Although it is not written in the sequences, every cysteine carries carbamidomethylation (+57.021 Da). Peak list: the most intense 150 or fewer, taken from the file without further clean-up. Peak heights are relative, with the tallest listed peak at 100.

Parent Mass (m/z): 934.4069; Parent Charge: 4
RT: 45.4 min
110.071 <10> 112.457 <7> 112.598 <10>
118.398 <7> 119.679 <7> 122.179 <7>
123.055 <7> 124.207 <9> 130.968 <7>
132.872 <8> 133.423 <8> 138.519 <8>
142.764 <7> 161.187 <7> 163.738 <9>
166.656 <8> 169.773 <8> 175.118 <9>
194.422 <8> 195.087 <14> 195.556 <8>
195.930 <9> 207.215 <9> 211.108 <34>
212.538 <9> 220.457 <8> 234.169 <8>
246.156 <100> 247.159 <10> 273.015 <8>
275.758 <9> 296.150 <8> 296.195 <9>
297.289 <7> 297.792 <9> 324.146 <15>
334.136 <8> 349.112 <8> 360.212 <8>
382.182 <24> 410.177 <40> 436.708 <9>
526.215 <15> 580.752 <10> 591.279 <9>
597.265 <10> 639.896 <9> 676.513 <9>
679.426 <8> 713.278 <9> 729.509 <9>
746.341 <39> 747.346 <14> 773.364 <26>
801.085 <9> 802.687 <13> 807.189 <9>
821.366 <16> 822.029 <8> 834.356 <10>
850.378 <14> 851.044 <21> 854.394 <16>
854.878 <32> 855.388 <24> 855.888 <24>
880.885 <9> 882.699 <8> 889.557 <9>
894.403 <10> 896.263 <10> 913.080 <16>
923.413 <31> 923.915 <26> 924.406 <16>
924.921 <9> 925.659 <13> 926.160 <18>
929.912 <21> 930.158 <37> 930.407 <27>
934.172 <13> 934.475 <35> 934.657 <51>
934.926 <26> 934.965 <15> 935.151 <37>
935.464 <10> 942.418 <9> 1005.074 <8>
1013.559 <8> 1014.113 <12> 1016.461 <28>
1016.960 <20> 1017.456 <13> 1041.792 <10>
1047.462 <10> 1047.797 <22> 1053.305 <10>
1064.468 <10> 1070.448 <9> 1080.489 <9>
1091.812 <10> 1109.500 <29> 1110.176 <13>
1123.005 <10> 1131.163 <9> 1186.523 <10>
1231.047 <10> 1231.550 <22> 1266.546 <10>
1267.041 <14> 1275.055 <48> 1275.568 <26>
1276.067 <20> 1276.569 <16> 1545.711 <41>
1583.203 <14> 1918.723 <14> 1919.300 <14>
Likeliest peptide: GSAGHWTSESSVSGSTGQWHSESGSFRPDSPGSGN[Deamidated]AR
Reliability: fairly confident, 90%
Mods: deamidation on N35 | Molecular formula: C154H224N50O60 | Calculated monoisotopic mass: 3733.6014 Da | Precursor mass error: -0.8 ppm | Intensity explained: 37% | From protein: Fibrinogen alpha chain (FGA, P02671) | Position in protein: 368-404 | Organism: Homo sapiens | Residues the ladder does not order: G1-H5, W6-V12, G14-G17, S21-D29, S30-N35
Marked peaks: 246.156 y2+; 1275.055 y25++; 410.177 b5+; 746.341 y8+; 930.158 p-NH3++++; 854.878 y17++; 923.413 y18++; 1016.461 y19++; 930.407 p-NH3++++ isotope; 1275.568 y25++ isotope; 923.915 y18++ isotope; 382.182 a5+; 1231.550 y24++; 929.912 p-H2O++++; 1276.067 y25++ 2nd isotope; 1016.960 y19++ isotope; 1276.569 y25++ 3rd isotope; 821.366 y24+++; 1267.041 y25-NH3++ isotope; 850.378 y25+++; 747.346 y8+ isotope; 1017.456 y19++ 2nd isotope; 110.071 imm(H); 1186.523 b12+; 1266.546 y25-NH3++; 247.159 y2+ isotope; 175.118 y1+; 1080.489 y20++

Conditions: Organism(s): Homo sapiens. Experimental condition: clinical group: histologically normal; time: adult; material: platelets; extract: SDS-PAGE gel protein fractionation; method: gel fractionation, LTQ Orbitrap Elite; fraction: 09. Peptides were generated by digestion with trypsin. For these spectra the fragmentation method was HCD.